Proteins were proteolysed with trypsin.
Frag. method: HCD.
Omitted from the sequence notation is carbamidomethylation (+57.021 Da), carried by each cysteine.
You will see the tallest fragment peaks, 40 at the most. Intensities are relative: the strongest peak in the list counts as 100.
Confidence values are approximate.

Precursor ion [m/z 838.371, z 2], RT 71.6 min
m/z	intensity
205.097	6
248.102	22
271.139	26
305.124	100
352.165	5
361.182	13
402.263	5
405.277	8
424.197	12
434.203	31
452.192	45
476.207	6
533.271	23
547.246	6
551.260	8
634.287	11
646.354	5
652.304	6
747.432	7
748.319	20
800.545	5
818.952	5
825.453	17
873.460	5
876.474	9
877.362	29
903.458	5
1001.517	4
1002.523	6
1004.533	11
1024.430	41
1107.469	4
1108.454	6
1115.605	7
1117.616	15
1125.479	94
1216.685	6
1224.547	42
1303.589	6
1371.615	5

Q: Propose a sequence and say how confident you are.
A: {"[+43.0058]-GFGFVTFENSADADR": "99%"}

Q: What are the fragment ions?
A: 205.097 is internal FG, 248.102 is b2, 305.124 is b3, 352.165 is internal FGF, 361.182 is y3, 424.197 is a4, 452.192 is b4, 476.207 is y4, 547.246 is y5, 551.260 is b5, 652.304 is b6, 748.319 is y7, 877.362 is y8, 1024.430 is y9, 1107.469 is y10-H2O, 1108.454 is y10-NH3, 1125.479 is y10, 1224.547 is y11, 1371.615 is y12

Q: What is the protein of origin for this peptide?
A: RNA binding protein fox-1 homolog 1 (RBFOX1, Q9NWB1), residues 157 to 171; it is shared, with other genes numbering 1.

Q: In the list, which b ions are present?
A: b2, b3, b4, b5 and b6.